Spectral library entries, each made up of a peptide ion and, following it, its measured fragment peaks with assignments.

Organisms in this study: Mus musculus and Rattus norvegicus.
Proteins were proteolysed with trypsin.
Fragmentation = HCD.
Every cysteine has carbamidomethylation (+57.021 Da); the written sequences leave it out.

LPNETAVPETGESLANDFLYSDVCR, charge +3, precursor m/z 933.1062
[110.0715,6.7]
[120.0811,21.2] "F immonium"
[129.1021,10.2]
[136.0755,14.1] "Y immonium"
[173.1282,9.8] "int. SL-28"
[175.1192,21.0] "y1"
[199.1069,6.9] "int. PE-28"
[201.1234,12.0] "int. SL"
[212.1023,6.7] "int. PN"
[227.1026,8.4] "int. PE"
[240.0973,11.9]
[256.0921,10.9]
[288.1197,8.8] "int. ETG"
[301.1140,9.5] "int. AND"
[302.3654,14.0]
[311.1705,7.1]
[318.1227,6.5] "y2-17"
[335.1482,18.4] "y2"
[339.1662,20.4]
[341.1459,23.9] "int. PNE"
[410.2031,7.5]
[424.1841,6.2]
[434.2166,30.8] "y3"
[442.1906,8.2] "int. PNET"
[454.2271,7.8] "b4"
[496.2043,8.2]
[513.2301,10.8] "int. PNETA"
[514.2142,26.3] "int. PETGE"
[546.2716,10.2]
[549.2463,20.2] "y4"
[583.2341,22.0]
[601.2415,14.5] "int. PETGES"
[608.2998,9.5] "b6-18"
[612.2969,23.9] "int. PNETAV"
[626.3119,26.1] "b6"
[636.2747,65.0] "y5"
[696.3174,8.9]
[697.3867,26.8] "a7"
[707.3765,14.8] "b7-18"
[708.3589,14.0] "b7-17"
[725.3806,100.0] "b7"
[785.3618,7.7]
[799.3381,90.0] "y6"
[833.9333,7.8]
[893.4611,11.8]
[912.4237,51.8] "y7"
[951.4742,14.7] "b9"
[952.4897,6.4] "b9 iso1"
[996.4299,7.1]
[1014.4357,27.2]
[1052.5219,6.4] "b10"
[1059.4821,39.9] "y8"
[1085.5505,7.0]
[1172.5830,6.0]
[1174.5226,22.0] "y9"
[1180.0491,8.8]
[1186.0668,6.1]
[1197.6337,7.7]
[1238.5868,9.7] "b12"
[1288.5610,44.7] "y10"
[1307.6104,17.9] "b13-18"
[1325.6234,9.9] "b13"
[1342.5845,9.5]
[1359.5938,31.1] "y11"
Chance of being right: 0.99

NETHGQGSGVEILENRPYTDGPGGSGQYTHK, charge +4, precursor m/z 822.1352
[102.0548,21.9] "E immonium"
[110.0711,30.6] "H immonium"
[129.1020,21.0] "y1-18"
[136.0751,19.8] "Y immonium"
[147.1124,25.5] "y1"
[165.0766,18.8]
[201.1218,16.3]
[216.0976,17.7] "a2"
[284.1707,16.5] "y2"
[302.3842,62.6]
[321.1280,35.5]
[385.2197,17.9] "y3"
[470.2175,28.3]
[484.2126,17.1] "b10(2+)"
[516.2499,56.9] "y10(2+)"
[544.7555,42.7] "y11(2+)"
[548.2751,17.9] "y4"
[548.7365,65.9] "b11(2+)"
[662.3126,25.1]
[667.2751,21.6] "b6"
[733.3562,20.9] "y6"
[748.3683,23.4]
[781.9007,35.8]
[782.4047,47.1]
[790.0646,25.3]
[799.3734,23.5]
[813.3897,28.1]
[813.8711,49.7]
[820.3864,34.7] "y7"
[849.4393,17.8]
[868.3566,67.2] "b9"
[869.3484,26.0] "b9 iso1"
[877.4023,25.5] "y8"
[917.9176,34.8] "y17(2+)"
[934.4277,62.4] "y9"
[967.4179,44.1] "b10"
[973.4396,27.5] "y18-18(2+)"
[973.9164,26.1] "y18-17(2+)"
[978.4888,26.7]
[982.4320,53.3] "y18(2+)"
[982.9513,57.4] "b18-17(2+)"
[989.4547,16.6]
[1029.9818,17.1] "y19-18(2+)"
[1030.4766,26.0] "y19-17(2+)"
[1031.4790,27.8] "y10"
[1038.9941,70.1] "y19(2+)"
[1049.5067,41.9]
[1087.0317,24.2] "y20-17(2+)"
[1087.4950,22.9]
[1088.5128,41.9] "y11"
[1090.9901,17.3] "b20-17(2+)"
[1095.5343,24.7] "y20(2+)"
[1096.4604,100.0] "b11"
[1098.4847,17.1]
[1099.5059,39.2] "b20(2+)"
[1100.5265,16.4]
[1104.5182,25.2]
[1119.4972,26.6] "b21-17(2+)"
[1128.0167,58.9] "b21(2+)"
[1128.5043,50.2] "b21(2+) iso1"
[1160.0385,25.3] "y21(2+)"
[1160.5529,39.4] "y21(2+) iso1"
[1209.5490,35.8] "b12"
[1322.6465,25.8] "b13"
Chance of being right: 0.99

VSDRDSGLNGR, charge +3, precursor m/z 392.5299
[102.0553,2.7]
[110.0714,9.7]
[115.0874,4.2]
[129.0784,2.4]
[129.0910,4.4]
[129.1021,100.0]
[130.0857,3.4]
[147.1129,6.9]
[149.0231,15.3]
[154.0493,2.6]
[158.0924,5.8] "y1-17"
[168.0362,2.7]
[171.1123,9.7]
[173.1280,2.7]
[175.1186,24.5] "y1"
[181.0970,3.6]
[183.1501,2.6]
[195.0875,3.2]
[199.1073,7.5]
[212.4686,7.8]
[228.1706,5.7]
[239.1142,6.9]
[243.6374,3.2]
[273.1162,2.6]
[278.1463,2.7]
[287.1527,5.4]
[290.1450,9.5]
[302.3649,4.6]
[302.3979,3.9]
[313.1490,6.2]
[346.1826,3.6] "y3"
[383.7195,4.0]
[400.1858,3.2]
[403.2283,19.1]
[413.2104,2.3]
[425.7061,2.6]
[434.7102,8.5]
[437.7275,7.8] "y8(2+)"
[443.2248,8.8]
[466.2189,3.0]
[466.7076,2.9]
[475.2239,4.4]
[486.2654,3.7]
[495.2390,6.5] "y9(2+)"
[501.2946,4.5]
[507.2689,3.7]
[530.2480,5.7] "y10-17(2+)"
[530.7572,3.5] "y10-17(2+) iso1"
[538.7575,37.9] "y10(2+)"
[550.2615,4.9]
[555.2886,3.0]
[573.2983,6.6]
[603.3238,3.6] "y6"
[627.3552,2.8]
[637.2957,3.3]
[687.3387,9.3]
[717.3110,2.9] "b7"
[751.3400,5.5]
[770.3802,3.1]
[771.3685,2.8]
[788.3888,9.1]
[835.3600,3.2]
[852.3810,6.5]
[1219.4539,2.3]
Chance of being right: 0.99

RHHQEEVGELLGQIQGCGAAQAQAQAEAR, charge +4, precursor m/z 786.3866
[101.0708,43.0] "Q immonium"
[110.0711,14.8] "H immonium"
[120.0807,20.1]
[129.1020,26.7]
[131.1174,14.0]
[136.0755,26.9]
[147.1126,20.6]
[175.1187,80.5] "y1"
[186.0873,28.1] "int. GQ"
[196.6013,21.8]
[200.1028,30.4] "int. AQ"
[246.1280,15.7]
[246.1560,28.0] "y2"
[274.1219,19.7]
[288.0828,18.1]
[294.1677,17.0] "b2"
[302.3784,45.1]
[326.1725,16.7]
[354.1778,17.1]
[387.2715,28.0]
[400.1830,13.9] "b6-18(2+)"
[409.1875,17.5] "b6(2+)"
[446.2371,35.9] "y4"
[457.1525,13.5]
[458.7223,16.2] "b7(2+)"
[487.7369,14.0]
[513.2695,24.8]
[551.7556,85.0] "b9(2+)"
[574.2946,40.3] "y5"
[577.8043,14.7]
[608.2973,79.8] "b10(2+)"
[639.3770,17.0]
[645.3278,76.4] "y6"
[664.8345,51.0] "b11(2+)"
[693.3527,17.3] "b12(2+)"
[701.8629,18.3]
[740.4477,27.1]
[756.3767,13.3]
[757.3745,100.0] "b13(2+)"
[758.4220,34.9]
[768.4095,16.6]
[773.3865,61.3] "y7"
[780.3887,13.7]
[790.3826,13.4]
[800.7150,14.5]
[813.9199,27.2] "b14(2+)"
[814.4230,46.2] "b14(2+) iso1"
[844.4269,88.1] "y8"
[877.9502,39.2] "b15(2+)"
[953.4557,24.3]
[955.4641,18.1]
[972.4868,50.4] "y9"
[990.4397,45.7]
[1005.6103,17.8]
[1014.9912,31.7] "b18(2+)"
[1043.5208,42.0] "y10"
[1050.5044,19.0] "b19(2+)"
[1086.5110,21.7]
[1100.5394,35.8]
[1102.5048,19.5] "b9"
[1171.5807,14.7] "y12"
[1201.0880,15.9]
[1300.6453,36.3]
[1388.6238,16.9] "y14"
Chance of being right: 0.99

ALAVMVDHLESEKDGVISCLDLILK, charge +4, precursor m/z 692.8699
[102.0550,4.7] "E immonium"
[104.0531,12.8] "M immonium"
[110.0712,7.8] "H immonium"
[120.0806,20.0]
[129.1019,23.8] "y1-18"
[130.0859,6.7] "y1-17"
[136.0752,6.8]
[143.1177,17.7] "int. AV-28"
[147.1123,16.9] "y1"
[157.1331,100.0] "a2"
[171.1125,10.9] "int. AV"
[175.1187,7.8]
[185.1281,57.2] "b2"
[199.1795,7.1] "int. LI-28"
[200.1388,4.7]
[201.1224,13.0] "int. IS"
[203.1210,6.2] "int. VM-28"
[211.1431,5.2]
[215.1385,4.8]
[227.1747,8.0] "int. LI"
[229.1171,12.9] "int. LD"
[231.1163,5.7] "int. VM"
[251.1494,5.5] "int. HL"
[256.1649,19.9] "b3"
[260.1958,16.9] "y2"
[272.1228,5.0] "int. DGV"
[286.1391,5.1]
[302.1530,7.2] "int. AVM"
[302.3955,9.1]
[348.1205,6.4]
[373.2780,5.0] "y3"
[486.3652,6.7] "y4"
[503.2565,5.3]
[601.3846,6.4] "y5"
[602.3213,9.6]
[629.3585,4.7]
[673.3627,11.5] "y12(2+)"
[744.3965,10.3]
[784.9142,7.0]
[798.3964,5.6] "b15(2+)"
[805.4071,6.6] "y21(3+)"
[805.7412,13.0] "y21(3+) iso1"
[809.9236,13.9]
[834.4491,8.5]
[838.4317,7.2] "y22(3+)"
[845.4973,6.7]
[856.4382,6.8]
[862.1151,10.7] "y23(3+)"
[873.4745,7.3]
[874.5035,9.0] "y7"
[898.9706,5.4]
[923.9836,6.1]
[958.6060,4.7]
[961.5334,28.6] "y8"
[974.4981,5.3]
[992.0131,10.7]
[1000.5212,5.5]
[1050.4923,5.1]
[1057.5079,7.6]
[1074.6227,26.7] "y9"
[1087.6188,8.8]
[1092.5551,7.2] "y19(2+)"
[1111.4867,5.2]
[1230.7103,4.9] "y11"
Chance of being right: 0.99